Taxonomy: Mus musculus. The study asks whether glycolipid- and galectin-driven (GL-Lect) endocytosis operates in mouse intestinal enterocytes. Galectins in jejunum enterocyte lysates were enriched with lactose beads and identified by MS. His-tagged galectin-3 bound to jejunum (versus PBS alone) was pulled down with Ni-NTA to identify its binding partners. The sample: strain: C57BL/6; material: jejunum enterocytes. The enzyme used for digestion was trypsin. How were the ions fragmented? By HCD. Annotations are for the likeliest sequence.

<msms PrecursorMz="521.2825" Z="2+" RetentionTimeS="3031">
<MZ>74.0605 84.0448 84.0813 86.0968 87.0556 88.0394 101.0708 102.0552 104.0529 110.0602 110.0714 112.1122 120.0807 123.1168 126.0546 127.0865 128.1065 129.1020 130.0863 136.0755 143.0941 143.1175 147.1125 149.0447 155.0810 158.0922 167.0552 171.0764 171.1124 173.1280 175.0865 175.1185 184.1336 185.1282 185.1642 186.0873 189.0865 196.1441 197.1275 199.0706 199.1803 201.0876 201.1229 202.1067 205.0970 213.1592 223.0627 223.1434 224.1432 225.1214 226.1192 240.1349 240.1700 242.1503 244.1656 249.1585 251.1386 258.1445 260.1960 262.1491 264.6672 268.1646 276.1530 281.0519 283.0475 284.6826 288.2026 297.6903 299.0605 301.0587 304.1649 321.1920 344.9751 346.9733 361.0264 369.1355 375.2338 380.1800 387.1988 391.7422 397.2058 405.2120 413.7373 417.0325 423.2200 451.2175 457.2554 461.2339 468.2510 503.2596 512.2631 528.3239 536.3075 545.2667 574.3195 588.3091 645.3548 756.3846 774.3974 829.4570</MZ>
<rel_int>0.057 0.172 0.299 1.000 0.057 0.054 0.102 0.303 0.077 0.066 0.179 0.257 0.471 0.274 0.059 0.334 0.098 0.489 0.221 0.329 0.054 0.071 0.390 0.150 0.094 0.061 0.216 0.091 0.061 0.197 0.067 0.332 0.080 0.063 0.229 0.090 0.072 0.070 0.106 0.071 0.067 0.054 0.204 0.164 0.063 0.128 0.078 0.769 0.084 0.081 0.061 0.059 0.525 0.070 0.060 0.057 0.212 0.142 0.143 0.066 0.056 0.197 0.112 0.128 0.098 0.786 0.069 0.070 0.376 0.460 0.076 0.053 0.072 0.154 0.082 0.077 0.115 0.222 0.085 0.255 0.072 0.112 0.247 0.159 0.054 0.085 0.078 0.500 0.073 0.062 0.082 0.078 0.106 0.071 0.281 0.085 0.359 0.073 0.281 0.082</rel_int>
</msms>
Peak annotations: 147.1125 y1+ +K, 276.1530 y2+ +E, 461.2339 y4+ +GQ, 574.3195 y5+ +L, 645.3548 y6+ +A, 774.3974 y7+ +E, 155.0810 b1+ +[+26.0157]-Q, 268.1646 b2+ +L, 397.2058 b3+ +E, 129.1020 y1-H2O+, 130.0863 y1-NH3+, 258.1445 y2-H2O+, 756.3846 y7-H2O+, 251.1386 b2-NH3+, 380.1800 b3-NH3+, 451.2175 b4-NH3+, 127.0865 a1+, 240.1700 a2+, 242.1503 internal ALG, 84.0448 E-H2O immonium, 84.0813 K-NH3 immonium, 86.0968 L/I immonium, 101.0708 Q immonium, 102.0552 E immonium
What it could be:
#1 [+26.0157]-QLEALGQEK (highly likely)
Precursor error: +0.2 ppm
Share of listed intensity explained: 38%
Bond coverage: 7 of 8
Source protein: Keratin, type II cytoskeletal 8 (Krt8, P11679)
Position in protein: 156-164
Taxon: Mus musculus
Observed mass: 1040.550 Da
Order taken from the database: G6-Q7